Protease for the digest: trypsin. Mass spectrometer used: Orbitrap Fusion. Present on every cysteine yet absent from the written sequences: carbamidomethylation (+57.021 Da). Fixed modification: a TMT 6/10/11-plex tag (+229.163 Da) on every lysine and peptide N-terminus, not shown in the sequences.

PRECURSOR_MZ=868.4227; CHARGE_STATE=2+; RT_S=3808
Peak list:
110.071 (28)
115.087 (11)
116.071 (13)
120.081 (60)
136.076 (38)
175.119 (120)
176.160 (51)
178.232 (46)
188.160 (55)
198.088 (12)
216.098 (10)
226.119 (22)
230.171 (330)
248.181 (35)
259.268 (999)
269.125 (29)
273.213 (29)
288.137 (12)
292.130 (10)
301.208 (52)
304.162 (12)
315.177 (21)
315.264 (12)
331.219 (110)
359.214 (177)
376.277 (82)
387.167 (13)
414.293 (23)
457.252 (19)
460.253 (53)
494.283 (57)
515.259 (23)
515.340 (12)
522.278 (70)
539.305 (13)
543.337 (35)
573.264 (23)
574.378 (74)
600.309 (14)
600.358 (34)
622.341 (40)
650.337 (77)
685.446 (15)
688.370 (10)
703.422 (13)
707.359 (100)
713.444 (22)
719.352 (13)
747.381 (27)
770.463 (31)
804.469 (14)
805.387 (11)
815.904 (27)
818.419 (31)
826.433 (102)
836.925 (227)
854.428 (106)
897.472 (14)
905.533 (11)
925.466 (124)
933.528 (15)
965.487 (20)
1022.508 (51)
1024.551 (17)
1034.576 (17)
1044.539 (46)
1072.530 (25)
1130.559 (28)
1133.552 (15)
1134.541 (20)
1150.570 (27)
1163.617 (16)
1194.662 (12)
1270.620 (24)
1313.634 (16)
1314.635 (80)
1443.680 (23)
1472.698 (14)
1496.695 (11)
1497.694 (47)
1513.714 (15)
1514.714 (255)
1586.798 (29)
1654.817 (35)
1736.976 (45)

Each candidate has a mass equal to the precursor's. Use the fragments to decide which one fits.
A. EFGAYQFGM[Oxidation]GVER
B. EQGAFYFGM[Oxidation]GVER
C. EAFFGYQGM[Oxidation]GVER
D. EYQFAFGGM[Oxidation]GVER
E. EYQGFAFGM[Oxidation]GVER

E, i.e. EYQGFAFGM[Oxidation]GVER.

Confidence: 99%
Peak assignments:
mz,ion
120.08,imm F
136.08,imm Y
175.12,y1
230.17,cleaved tag
304.16,y2
331.22,a1
359.21,b1
460.25,y4
494.28,a2
522.28,b2
600.31,y6-CH4SO
622.34,a3
650.34,b3
707.36,b4
747.38,y7-CH4SO
818.42,y8-CH4SO
826.43,a5
854.43,b5
897.47,a6
925.47,b6
965.49,y9-CH4SO
1022.51,y10-CH4SO
1044.54,a7
1072.53,b7
1150.57,y11-CH4SO
1313.63,y12-CH4SO